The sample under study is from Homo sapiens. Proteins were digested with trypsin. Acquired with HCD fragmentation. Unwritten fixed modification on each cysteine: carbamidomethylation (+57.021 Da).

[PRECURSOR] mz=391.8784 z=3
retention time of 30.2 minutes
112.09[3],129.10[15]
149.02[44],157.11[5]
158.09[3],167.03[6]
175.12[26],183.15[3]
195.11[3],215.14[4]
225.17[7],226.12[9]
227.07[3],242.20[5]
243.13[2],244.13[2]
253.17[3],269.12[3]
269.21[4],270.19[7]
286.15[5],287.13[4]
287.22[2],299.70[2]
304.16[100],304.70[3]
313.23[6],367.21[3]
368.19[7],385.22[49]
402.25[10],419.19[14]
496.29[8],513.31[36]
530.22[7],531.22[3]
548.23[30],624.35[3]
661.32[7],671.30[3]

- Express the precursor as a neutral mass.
  First m/z − 1.00728, then × 3: 1172.613 Da.

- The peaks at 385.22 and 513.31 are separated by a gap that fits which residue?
  The residue matching the gap of 128.09 is lysine (K), residue mass 128.09.

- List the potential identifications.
  RLDKIEDER (confidence 99%)

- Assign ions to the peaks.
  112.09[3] imm(R-NH3),129.10[15] n/a
149.02[44] n/a,157.11[5] y_1-H2O
158.09[3] y_1-NH3,167.03[6] n/a
175.12[26] y_1,183.15[3] n/a
195.11[3] n/a,215.14[4] internal IE-CO
225.17[7] n/a,226.12[9] n/a
227.07[3] n/a,242.20[5] a_2
243.13[2] internal IE,244.13[2] internal DK
253.17[3] b_2-NH3,269.12[3] n/a
269.21[4] n/a,270.19[7] b_2
286.15[5] y_2-H2O,287.13[4] y_2-NH3
287.22[2] n/a,299.70[2] n/a
304.16[100] y_2,304.70[3] b_5-H2O++
313.23[6] n/a,367.21[3] b_3-H2O
368.19[7] b_3-NH3,385.22[49] b_3
402.25[10] n/a,419.19[14] y_3
496.29[8] b_4-NH3,513.31[36] b_4
530.22[7] y_4-H2O,531.22[3] n/a
548.23[30] y_4,624.35[3] n/a
661.32[7] y_5,671.30[3] n/a

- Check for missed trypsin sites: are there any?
  It contains 2, located after R1 and K4.